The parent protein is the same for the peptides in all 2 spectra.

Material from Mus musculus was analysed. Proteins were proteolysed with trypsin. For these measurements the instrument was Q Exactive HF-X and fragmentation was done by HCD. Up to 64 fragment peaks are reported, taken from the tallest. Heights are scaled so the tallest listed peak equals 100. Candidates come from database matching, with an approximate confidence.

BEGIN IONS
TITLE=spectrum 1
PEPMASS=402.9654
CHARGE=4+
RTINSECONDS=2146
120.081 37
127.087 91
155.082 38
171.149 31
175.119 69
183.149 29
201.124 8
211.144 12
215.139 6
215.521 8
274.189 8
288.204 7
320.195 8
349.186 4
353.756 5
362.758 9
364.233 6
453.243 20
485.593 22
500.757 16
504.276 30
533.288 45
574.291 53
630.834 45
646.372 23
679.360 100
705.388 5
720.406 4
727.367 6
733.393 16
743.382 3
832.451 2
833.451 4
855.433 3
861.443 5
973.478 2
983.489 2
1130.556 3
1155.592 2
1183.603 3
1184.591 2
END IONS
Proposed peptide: GPPPLFQQHRFER (confidence 99%)
Marked peaks: 120.081 immonium F | 127.087 a(2) | 155.082 b(2) | 175.119 y(1) | 183.149 int. PL-CO | 211.144 int. PL | 349.186 b(4) | 453.243 y(10)^3 | 485.593 y(11)^3 | 500.757 y(7)^2 | 574.291 y(8)^2 | 630.834 y(9)^2 | 679.360 y(10)^2 | 727.367 y(5)-NH3 | 983.489 y(7)-NH3 | 1130.556 y(8)-NH3

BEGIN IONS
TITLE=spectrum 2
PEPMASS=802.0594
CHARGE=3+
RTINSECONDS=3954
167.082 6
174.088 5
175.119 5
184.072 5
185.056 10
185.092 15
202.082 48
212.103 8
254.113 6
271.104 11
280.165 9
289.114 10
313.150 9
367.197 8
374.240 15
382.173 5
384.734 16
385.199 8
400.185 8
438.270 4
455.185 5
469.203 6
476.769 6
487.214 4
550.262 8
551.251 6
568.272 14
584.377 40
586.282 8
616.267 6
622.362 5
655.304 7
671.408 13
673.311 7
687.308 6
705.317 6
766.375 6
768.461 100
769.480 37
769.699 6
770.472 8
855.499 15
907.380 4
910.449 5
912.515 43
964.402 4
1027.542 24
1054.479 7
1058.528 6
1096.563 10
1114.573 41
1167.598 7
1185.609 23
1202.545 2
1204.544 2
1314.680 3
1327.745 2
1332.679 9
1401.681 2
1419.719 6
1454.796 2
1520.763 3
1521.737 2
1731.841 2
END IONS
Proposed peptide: NSSPSISPNTSFASDGSPSPLGGIK (confidence 99%)
Marked peaks: 167.082 int. SP-H2O | 174.088 a(2) | 184.072 b(2)-H2O | 185.056 b(2)-NH3 | 185.092 int. SP | 202.082 b(2) | 212.103 int. PN | 271.104 b(3)-H2O | 289.114 b(3) | 313.150 int. PNT | 374.240 y(4) | 384.734 y(8)^2 | 400.185 int. SPNT | 438.270 int. PLGGI | 455.185 b(5)-H2O | 568.272 b(6)-H2O | 584.377 y(6) | 586.282 b(6) | 655.304 b(7)-H2O | 671.408 y(7) | 673.311 b(7) | 768.461 y(8) | 855.499 y(9) | 912.515 y(10) | 1027.542 y(11) | 1054.479 b(11)-H2O | 1058.528 y(22)^2 | 1096.563 y(12)-H2O | 1114.573 y(12) | 1167.598 y(13)-H2O | 1185.609 y(13) | 1314.680 y(14)-H2O | 1332.679 y(14) | 1419.719 y(15) | 1520.763 y(16) | 1731.841 y(18)

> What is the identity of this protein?
5'-3' exoribonuclease 2 (Xrn2, Q9DBR1).

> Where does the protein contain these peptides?
NSSPSISPNTSFASDGSPSPLGGIK (469-493), GPPPLFQQHRFER (871-883).

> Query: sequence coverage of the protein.
4% of the protein: 38 of 951 residues.